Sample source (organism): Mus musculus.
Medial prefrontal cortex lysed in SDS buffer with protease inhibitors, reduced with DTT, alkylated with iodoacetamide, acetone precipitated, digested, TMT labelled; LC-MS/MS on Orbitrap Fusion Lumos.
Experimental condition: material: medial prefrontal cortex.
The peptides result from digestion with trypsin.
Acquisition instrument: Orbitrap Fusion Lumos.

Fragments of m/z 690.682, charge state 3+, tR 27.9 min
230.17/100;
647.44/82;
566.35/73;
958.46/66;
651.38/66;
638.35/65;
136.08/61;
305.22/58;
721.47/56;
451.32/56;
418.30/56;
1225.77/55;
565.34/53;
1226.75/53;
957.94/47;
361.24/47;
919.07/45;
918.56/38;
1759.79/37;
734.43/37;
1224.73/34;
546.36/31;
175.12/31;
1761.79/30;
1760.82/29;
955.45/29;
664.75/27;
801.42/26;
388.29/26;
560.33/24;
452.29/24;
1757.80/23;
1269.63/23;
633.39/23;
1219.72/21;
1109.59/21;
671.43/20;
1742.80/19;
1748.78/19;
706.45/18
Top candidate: (tmtpro)-FGEYC(cam)SGEDGK(tmtpro)GR
Match probability: 99%
Not ruled out: none found
Modifications: a TMTpro tag on the N-terminus, carbamidomethylation on C5 and a TMTpro tag on K11
Elemental formula: C76[13C]14H138N20[15N]4O29S
Backbone bonds with an ion: 5 of 12
Order taken from the database: F1-E3, S6-D9, G10-G12
What each peak is: 175.12 [y(1)], 721.47 [y(4)], 361.24 [y(4)(2+)], 1109.59 [y(8)], 1269.63 [y(9)], 638.35 [b(3)], 801.42 [b(4)], 136.08 [imm. Y], 305.22 [cleaved tag]